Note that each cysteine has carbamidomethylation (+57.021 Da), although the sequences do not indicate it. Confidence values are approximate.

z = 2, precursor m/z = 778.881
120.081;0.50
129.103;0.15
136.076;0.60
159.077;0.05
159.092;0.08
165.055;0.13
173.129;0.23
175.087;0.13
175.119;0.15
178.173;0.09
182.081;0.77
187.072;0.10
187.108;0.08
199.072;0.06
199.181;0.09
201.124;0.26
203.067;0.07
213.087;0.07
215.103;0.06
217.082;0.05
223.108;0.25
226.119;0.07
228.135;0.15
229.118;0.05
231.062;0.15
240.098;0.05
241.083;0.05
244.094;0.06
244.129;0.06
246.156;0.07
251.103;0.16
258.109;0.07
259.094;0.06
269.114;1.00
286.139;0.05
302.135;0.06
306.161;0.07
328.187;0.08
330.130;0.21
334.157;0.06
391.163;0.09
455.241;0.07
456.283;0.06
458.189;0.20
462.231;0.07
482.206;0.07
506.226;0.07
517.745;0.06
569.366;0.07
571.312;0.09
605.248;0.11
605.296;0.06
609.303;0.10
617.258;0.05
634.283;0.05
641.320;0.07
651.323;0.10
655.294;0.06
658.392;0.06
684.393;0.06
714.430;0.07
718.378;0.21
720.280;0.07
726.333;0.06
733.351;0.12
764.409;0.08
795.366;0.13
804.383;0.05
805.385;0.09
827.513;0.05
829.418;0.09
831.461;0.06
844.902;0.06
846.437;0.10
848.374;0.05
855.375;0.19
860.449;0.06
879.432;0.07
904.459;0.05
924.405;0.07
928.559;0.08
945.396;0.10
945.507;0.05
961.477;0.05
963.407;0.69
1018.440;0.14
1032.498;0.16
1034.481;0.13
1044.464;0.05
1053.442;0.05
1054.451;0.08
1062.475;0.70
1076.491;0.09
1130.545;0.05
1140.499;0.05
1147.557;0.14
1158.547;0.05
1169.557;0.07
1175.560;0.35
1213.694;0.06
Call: DDVQFDKDVLISY
Conf.: 99%
Modifications: none
Calculated mass: 1555.7406 Da
Explained intensity: 56%
Bonds covered: 10 of 12
Measured neutral mass: 1555.747 Da
Peak identities:
m/z 120.081: imm F
m/z 136.076: imm Y
m/z 173.129: int. IS-CO
m/z 182.081: y1
m/z 187.108: int. DV-CO
m/z 201.124: int. IS
m/z 203.067: a2
m/z 215.103: int. DV
m/z 228.135: int. VQ
m/z 231.062: b2
m/z 244.129: int. DK
m/z 251.103: y2-H2O
m/z 269.114: y2
m/z 302.135: a3
m/z 328.187: int. DVL
m/z 330.130: b3
m/z 391.163: int. QFD
m/z 456.283: int. KDVL
m/z 458.189: b4
m/z 482.206: b8(2+)
m/z 506.226: int. FDKD
m/z 720.280: b6
m/z 848.374: b7
m/z 945.396: b8-H2O
m/z 963.407: b8
m/z 1034.481: a9
m/z 1044.464: b9-H2O
m/z 1062.475: b9
m/z 1147.557: a10
m/z 1175.560: b10

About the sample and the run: Digested with trypsin. Acquisition details: instrument Orbitrap Fusion Lumos, fragmentation HCD.